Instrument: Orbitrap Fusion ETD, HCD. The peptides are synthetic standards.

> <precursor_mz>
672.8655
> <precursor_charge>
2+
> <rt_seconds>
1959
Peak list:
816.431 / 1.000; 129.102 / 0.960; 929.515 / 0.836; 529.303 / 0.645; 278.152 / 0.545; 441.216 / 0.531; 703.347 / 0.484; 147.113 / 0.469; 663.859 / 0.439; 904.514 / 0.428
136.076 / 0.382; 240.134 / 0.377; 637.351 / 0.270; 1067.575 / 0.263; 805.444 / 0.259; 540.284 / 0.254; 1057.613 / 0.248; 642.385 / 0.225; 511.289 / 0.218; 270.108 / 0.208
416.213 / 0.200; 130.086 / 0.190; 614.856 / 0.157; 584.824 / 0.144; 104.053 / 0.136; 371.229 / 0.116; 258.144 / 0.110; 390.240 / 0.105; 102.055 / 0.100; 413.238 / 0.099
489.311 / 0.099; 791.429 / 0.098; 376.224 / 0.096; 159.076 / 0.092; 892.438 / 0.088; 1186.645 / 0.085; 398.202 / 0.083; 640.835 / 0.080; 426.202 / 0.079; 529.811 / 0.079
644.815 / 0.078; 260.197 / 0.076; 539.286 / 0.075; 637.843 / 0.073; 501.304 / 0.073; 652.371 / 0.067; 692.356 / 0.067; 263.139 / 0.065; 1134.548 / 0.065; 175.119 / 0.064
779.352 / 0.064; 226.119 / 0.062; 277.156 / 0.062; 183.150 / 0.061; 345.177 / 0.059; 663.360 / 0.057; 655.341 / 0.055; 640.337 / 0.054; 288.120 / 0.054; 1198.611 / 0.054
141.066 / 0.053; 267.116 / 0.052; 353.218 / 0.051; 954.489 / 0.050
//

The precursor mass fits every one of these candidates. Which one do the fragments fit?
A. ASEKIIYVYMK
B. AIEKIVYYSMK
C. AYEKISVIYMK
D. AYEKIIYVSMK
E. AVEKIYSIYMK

ASEKIIYVYMK, option A.

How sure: 0.99
Matched peaks: 102.055 immonium E; 104.053 immonium M; 129.102 y1-H2O; 130.086 y1-NH3; 136.076 immonium Y; 141.066 b2-H2O; 147.113 y1; 159.076 b2; 240.134 int(EK-H2O); 258.144 int(EK); 263.139 int(YV); 270.108 b3-H2O; 277.156 int(IY); 278.152 y2; 288.120 b3; 345.177 int(SEK); 353.218 int(EKI-H2O); 371.229 int(EKI); 376.224 int(IYV); 390.240 int(IIY); 398.202 b4-H2O; 416.213 b4; 426.202 int(YVY); 441.216 y3; 489.311 int(IIYV); 501.304 a5; 511.289 b5-H2O; 529.303 b5; 539.286 int(IYVY); 540.284 y4; 584.824 y9-H2O²⁺; 637.351 y10²⁺; 637.843 y10²⁺ M+1; 642.385 b6; 663.859 precursor-H2O²⁺; 703.347 y5; 805.444 b7; 816.431 y6; 904.514 b8; 929.515 y7; 1057.613 y8; 1067.575 b9; 1186.645 y9; 1198.611 b10